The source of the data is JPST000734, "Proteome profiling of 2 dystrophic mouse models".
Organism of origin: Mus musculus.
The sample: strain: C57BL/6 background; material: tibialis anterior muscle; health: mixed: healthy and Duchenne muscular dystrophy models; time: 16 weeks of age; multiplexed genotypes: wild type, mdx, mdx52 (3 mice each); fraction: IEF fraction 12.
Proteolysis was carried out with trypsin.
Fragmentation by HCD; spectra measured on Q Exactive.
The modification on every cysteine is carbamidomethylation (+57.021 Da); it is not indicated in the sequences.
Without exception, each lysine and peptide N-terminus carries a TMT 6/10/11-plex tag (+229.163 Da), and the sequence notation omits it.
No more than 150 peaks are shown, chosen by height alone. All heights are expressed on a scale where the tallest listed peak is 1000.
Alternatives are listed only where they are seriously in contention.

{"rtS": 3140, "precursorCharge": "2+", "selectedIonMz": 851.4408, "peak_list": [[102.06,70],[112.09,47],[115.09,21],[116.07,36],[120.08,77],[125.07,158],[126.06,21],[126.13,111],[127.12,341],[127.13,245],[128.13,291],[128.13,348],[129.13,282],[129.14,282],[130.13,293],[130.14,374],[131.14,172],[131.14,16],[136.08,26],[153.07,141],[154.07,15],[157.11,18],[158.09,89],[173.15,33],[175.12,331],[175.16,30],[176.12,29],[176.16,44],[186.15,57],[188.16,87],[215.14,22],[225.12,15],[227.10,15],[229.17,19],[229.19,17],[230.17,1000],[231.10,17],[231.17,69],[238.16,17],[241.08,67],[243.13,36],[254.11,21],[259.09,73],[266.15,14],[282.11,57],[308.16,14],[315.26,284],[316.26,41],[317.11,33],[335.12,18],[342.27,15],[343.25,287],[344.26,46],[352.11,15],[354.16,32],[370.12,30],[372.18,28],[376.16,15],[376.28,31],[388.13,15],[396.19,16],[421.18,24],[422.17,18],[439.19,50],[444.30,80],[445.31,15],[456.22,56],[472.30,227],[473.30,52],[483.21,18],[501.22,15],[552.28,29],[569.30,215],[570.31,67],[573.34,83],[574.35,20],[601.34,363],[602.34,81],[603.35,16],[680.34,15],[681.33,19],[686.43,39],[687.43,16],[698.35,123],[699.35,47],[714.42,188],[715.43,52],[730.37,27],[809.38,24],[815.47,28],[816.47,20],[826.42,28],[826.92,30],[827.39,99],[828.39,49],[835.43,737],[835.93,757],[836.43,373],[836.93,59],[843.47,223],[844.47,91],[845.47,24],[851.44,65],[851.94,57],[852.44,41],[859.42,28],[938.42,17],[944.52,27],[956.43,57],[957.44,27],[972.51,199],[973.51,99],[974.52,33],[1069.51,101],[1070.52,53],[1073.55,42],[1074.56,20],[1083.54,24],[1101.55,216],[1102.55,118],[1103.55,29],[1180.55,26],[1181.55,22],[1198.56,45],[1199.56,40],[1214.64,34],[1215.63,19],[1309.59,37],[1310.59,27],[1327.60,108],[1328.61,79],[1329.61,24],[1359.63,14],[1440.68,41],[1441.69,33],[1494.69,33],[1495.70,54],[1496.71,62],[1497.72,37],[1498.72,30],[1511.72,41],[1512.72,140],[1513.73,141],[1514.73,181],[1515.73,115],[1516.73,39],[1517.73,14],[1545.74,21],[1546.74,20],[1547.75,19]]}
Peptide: IEEE[-18.0106]M[+15.9949]LALQNER
Posterior probability: 80%
Other candidates: IEEEM[+15.9949]LALQNE[-18.0106]R (prob. 10%)
Same sequence; the site is what is uncertain.
Neutral mass: 1700.867 Da
Peak labels, taking the likeliest candidate: imm E 102.06; imm R-17 112.09; reporter 126.13; reporter 127.12; reporter 127.13; reporter 128.13; reporter 128.13; reporter 129.13; reporter 129.14; reporter 130.13; reporter 130.14; reporter 131.14; reporter 131.14; y1-18 157.11; y1-17 158.09; y1 175.12; y1 iso1 176.12; tag ion 230.17; tag ion iso1 231.17; a1 315.26; a1 iso1 316.26; b1 343.25; b1 iso1 344.26; EEE[-18.0106]-18 internal 352.11; EEE[-18.0106] internal 370.12; a2 444.30; a2 iso1 445.31; b2 472.30; b2 iso1 473.30; a3 573.34; a3 iso1 574.35; b3 601.34; b3 iso1 602.34; b3 iso2 603.35; y6 730.37; y7 843.47; y7 iso1 844.47; y7 iso2 845.47; parent^2 851.44; parent^2 iso1 851.94; parent^2 iso2 852.44; b5 859.42; b6 972.51; b6 iso1 973.51; b6 iso2 974.52; y9-18 1083.54; y9 1101.55; y9 iso1 1102.55; y9 iso2 1103.55; y11 1359.63